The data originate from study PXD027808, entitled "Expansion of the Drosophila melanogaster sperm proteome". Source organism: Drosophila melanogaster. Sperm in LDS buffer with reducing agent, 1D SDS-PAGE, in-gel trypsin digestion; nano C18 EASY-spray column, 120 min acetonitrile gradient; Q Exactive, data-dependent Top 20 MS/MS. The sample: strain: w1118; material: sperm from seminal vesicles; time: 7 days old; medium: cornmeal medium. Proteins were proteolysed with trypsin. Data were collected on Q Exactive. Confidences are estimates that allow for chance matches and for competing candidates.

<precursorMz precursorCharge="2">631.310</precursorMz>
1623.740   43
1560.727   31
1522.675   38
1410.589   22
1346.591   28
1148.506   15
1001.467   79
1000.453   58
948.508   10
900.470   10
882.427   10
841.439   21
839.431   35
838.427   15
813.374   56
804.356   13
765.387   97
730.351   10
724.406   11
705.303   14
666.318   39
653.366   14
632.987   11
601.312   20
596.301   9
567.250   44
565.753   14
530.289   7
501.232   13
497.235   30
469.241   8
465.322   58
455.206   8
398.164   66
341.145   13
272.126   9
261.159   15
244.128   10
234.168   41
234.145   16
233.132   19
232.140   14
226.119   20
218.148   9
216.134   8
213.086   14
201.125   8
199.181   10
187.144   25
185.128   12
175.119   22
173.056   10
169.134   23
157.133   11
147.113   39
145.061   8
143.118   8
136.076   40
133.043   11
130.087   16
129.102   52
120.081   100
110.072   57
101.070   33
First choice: (pyro)-QTQGVVVGYDGR 99%
Elemental formula: C54H84N16O19; Bonds covered: 8 of 11; Measured neutral mass: 1260.605 Da; Residues the ladder does not order: Q1-T2, G8-D10
Assignments: 765.387 [y7] | 398.164 [b4] | 567.250 [y5] | 136.076 [Imm-Y] | 666.318 [y6] | 101.070 [Imm-Q] | 497.235 [b5] | 175.119 [y1] | 232.140 [y2] | 213.086 [b2] | 341.145 [b3] | 596.301 [b6] | 469.241 [a5]